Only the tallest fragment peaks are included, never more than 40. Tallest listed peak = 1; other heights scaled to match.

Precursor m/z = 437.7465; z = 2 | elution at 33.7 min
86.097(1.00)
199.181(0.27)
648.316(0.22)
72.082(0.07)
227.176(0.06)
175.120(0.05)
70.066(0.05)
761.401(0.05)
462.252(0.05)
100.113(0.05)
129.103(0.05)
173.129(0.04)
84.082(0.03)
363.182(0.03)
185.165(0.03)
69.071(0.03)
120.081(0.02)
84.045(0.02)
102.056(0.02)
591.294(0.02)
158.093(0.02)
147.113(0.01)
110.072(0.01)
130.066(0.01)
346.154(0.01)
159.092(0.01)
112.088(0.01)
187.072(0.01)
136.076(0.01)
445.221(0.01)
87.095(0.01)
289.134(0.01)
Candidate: ILGEVGMR, 0.99
Calculated monoisotopic mass: 873.4742 Da | Precursor mass error: +4.8 ppm | Intensity explained: 84% | Cleavages seen: 6 of 7 | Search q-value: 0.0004 | From protein: Peroxidasin homolog (PXDN, Q92626) | Neutral mass: 873.478 Da | Stretches of unproven order: G6-M7
Ion assignments: 72.082 immonium V, 84.045 immonium E-H2O, 86.097 immonium L/I, 102.056 immonium E, 112.088 immonium R-NH3, 158.093 y1-NH3, 175.120 y1, 187.072 internal-GE, 199.181 a2, 227.176 b2, 289.134 y2-NH3, 346.154 y3-NH3, 363.182 y3, 445.221 y4-NH3, 462.252 y4, 591.294 y5, 648.316 y6, 761.401 y7

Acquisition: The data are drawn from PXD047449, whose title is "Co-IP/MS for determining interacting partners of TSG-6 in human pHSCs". Source organism: Homo sapiens. Sample conditions: material: primary hepatic stellate cells; treatment: vehicle (PBS); time: 1 h; extract: anti-His tag co-immunoprecipitation. Protein cleavage by trypsin. Fragmentation was carried out by HCD, with Orbitrap Fusion as the instrument.